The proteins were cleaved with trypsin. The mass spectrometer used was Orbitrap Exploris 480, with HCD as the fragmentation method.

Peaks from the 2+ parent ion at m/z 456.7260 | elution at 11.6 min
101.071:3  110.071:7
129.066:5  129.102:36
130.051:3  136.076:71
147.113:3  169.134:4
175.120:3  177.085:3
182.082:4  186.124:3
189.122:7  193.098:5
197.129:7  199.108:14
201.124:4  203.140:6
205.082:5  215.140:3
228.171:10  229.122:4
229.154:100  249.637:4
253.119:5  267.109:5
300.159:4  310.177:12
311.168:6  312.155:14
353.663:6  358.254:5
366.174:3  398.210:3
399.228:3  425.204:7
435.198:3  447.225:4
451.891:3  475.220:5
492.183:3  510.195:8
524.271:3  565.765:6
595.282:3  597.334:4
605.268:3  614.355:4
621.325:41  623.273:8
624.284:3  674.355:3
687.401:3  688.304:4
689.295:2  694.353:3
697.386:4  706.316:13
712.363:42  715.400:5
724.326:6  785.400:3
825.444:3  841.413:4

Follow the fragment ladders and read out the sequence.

The precursor sits at m/z 456.7260 with charge 2+, so the neutral mass is 911.437 Da.

y series (read from the C-terminus; start 19.018, water plus a proton):
y1 147.113: +128.095 = K
y2 310.177: +163.064 = Y
y3 425.204: +115.027 = D
y4 524.271: +99.067 = V
y5 621.325: +97.054 = P
y7 841.413: +220.088 = possibly G + Y
How far from the last y ion to MH+? 71.03 = A

Together the steps give A(220.088 Da)PVDYK, with each open stretch written as its mass.

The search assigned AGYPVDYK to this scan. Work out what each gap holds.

Gap 220.088 -> GY (220.085)
Peptide mass: 911.439 Da (calculated).

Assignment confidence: 99%
What each peak is:
  101.071 a2+
  129.066 b2+
  129.102 y1-H2O+
  136.076 immonium Y
  147.113 y1+
  310.177 y2+
  311.168 y5++
  312.155 PVD internal
  425.204 y3+
  475.220 YPVD internal
  524.271 y4+
  621.325 y5+
  841.413 y7+